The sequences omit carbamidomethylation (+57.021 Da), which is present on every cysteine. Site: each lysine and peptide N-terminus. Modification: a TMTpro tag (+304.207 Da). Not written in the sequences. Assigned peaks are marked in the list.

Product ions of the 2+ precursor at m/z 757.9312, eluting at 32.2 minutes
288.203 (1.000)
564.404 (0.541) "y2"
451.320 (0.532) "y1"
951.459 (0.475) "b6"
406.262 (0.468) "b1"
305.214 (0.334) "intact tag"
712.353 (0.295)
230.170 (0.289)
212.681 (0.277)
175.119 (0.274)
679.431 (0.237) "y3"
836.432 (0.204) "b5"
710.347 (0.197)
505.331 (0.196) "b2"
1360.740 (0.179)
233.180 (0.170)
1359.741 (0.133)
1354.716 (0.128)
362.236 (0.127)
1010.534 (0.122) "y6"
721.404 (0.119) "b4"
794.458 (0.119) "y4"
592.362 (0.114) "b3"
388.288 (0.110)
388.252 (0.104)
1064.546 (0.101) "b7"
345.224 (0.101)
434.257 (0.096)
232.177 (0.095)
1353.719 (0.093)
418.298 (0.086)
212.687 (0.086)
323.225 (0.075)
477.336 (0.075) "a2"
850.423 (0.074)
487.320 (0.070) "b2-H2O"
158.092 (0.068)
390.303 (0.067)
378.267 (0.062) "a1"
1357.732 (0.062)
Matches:
#1 TVSEDDLK, firm
Molecular formula: C53[13C]14H113N11[15N]4O23
Monoisotopic mass: 1513.8485 Da
Precursor error: -0.4 ppm
Bonds covered: 7 of 7
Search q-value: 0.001
Species: Rattus norvegicus
Precursor neutral mass: 1513.848 Da

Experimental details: The sample under study is from Rattus norvegicus. Sample conditions: material: whole brain. Proteolysis was carried out with trypsin. Acquisition: HCD on Orbitrap Fusion.